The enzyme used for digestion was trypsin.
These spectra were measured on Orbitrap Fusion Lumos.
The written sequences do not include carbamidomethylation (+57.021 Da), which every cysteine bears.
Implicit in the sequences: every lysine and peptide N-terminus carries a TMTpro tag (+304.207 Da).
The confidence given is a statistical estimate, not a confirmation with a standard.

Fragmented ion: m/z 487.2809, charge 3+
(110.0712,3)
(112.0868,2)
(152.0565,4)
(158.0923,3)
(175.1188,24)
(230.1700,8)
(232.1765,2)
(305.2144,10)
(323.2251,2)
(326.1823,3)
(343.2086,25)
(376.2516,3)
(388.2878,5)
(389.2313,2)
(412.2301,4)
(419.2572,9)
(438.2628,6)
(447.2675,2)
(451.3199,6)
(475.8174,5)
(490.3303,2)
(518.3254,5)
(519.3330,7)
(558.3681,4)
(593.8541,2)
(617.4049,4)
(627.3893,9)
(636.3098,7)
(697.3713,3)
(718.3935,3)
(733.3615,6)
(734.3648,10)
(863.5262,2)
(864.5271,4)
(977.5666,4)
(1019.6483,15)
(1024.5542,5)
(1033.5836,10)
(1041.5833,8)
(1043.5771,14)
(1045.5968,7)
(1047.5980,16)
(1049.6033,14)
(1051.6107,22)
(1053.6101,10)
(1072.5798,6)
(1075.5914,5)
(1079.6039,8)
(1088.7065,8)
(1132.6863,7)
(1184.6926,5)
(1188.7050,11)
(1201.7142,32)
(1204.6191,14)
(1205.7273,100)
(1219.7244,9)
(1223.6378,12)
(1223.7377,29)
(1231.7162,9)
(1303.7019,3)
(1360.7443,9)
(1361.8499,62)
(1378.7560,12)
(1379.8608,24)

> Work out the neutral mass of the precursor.
1458.821 Da, obtained as 3 × (m/z − 1.00728).

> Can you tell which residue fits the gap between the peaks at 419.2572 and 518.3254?
Delta = 99.0682; match: valine (V) (residue mass 99.0684).

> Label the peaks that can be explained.
112.0868: Imm-R-NH3
158.0923: y1-NH3
175.1188: y1
305.2144: cleaved tag
326.1823: y3-NH3
343.2086: y3
412.2301: y4-H3PO4
419.2572: b1
475.8174: b3++
490.3303: a2
518.3254: b2
1019.6483: b4-H3PO4
1024.5542: y6-NH3
1041.5833: y6

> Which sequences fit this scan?
NVKS(ph)PAR
Probability correct: 0.99

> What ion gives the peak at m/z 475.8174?
m/z 475.8174 is due to b3++, that is, the first 3 residues (NVK), charge 2+.